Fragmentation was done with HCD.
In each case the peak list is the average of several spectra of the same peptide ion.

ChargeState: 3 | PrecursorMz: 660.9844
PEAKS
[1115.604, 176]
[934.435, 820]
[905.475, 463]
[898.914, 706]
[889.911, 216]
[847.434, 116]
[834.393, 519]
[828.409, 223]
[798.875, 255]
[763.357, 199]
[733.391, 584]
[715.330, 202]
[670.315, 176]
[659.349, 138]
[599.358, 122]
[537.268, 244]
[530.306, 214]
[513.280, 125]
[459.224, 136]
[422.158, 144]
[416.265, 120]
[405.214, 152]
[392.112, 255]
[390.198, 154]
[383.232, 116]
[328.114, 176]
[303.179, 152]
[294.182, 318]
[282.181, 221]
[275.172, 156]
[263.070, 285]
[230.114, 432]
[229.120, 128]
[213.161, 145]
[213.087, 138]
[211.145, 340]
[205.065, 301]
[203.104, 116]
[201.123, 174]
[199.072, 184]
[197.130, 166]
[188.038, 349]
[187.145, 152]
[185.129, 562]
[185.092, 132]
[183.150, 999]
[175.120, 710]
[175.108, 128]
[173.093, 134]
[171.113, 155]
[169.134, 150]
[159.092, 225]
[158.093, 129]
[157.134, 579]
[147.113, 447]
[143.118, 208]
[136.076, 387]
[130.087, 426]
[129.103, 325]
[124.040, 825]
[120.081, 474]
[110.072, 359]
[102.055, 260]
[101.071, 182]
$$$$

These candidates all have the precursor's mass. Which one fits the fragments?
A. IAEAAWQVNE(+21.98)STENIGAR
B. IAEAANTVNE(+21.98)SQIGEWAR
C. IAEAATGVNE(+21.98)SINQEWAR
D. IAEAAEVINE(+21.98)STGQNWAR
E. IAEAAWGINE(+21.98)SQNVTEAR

Choice A, IAEAAWQVNE(+21.98)STENIGAR.

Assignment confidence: 99%
Explained peaks: 101.071 -> imm(Q), 102.055 -> imm(E), 157.134 -> a2, 158.093 -> y1-NH3, 159.092 -> imm(W), 175.120 -> y1, 185.129 -> b2, 303.179 -> y3, 416.265 -> y4, 513.280 -> y5-NH3, 530.306 -> y5, 659.349 -> y6, 670.315 -> y12^2, 763.357 -> y13^2, 798.875 -> y14^2, 834.393 -> y15^2, 847.434 -> y8, 889.911 -> y16-H2O^2, 898.914 -> y16^2, 934.435 -> y17^2